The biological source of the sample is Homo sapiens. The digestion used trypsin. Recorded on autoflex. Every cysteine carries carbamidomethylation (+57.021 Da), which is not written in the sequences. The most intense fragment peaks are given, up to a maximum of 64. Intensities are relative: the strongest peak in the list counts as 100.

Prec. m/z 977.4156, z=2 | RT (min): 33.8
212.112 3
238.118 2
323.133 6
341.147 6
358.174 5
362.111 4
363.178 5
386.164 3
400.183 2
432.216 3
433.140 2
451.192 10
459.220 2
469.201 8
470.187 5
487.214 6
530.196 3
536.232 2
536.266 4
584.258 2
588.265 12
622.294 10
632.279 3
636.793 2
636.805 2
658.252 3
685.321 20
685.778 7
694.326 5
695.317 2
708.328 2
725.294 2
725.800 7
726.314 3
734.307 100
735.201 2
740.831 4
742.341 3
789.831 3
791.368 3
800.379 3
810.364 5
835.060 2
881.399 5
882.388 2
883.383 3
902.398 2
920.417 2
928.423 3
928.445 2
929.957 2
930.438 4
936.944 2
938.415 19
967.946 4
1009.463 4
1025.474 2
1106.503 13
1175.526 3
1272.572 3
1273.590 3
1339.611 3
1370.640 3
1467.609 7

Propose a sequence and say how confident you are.
EQTQPPS[+79.9663]PAGAGMSTAMGR, very strong

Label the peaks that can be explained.
341.147 (b3-H2O), 358.174 (int. QTQ), 362.111 (int. PPS[+79.9663]), 363.178 (y3), 459.220 (a4), 469.201 (b4-H2O), 470.187 (b4-NH3), 487.214 (b4), 530.196 (int. PPS[+79.9663]PA), 584.258 (b5), 588.265 (y13-H3PO4++), 622.294 (y6), 636.793 (y14-H3PO4++), 685.321 (y15-H3PO4++), 685.778 (y14++), 725.294 (y15-H2O++), 725.800 (y15-NH3++), 734.307 (y15++), 789.831 (y16-NH3++), 810.364 (y8), 881.399 (y9), 920.417 (y10-H2O), 928.423 (precursor-H3PO4++), 938.415 (y10), 1009.463 (y11), 1106.503 (y12), 1175.526 (y13-H3PO4), 1272.572 (y14-H3PO4), 1467.609 (y15)

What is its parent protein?
Gamma-interferon-inducible protein 16 (IFI16, Q16666), residues 147 to 165.

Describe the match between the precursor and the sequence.
The calculated m/z comes out at 977.4134, for an error of +2.3 ppm.

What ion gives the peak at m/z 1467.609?
Peak at m/z 1467.609, assigned y15: the last 15 residues (PPSPAGAGMSTAMGR), charge 1+.

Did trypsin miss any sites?
Count: 0.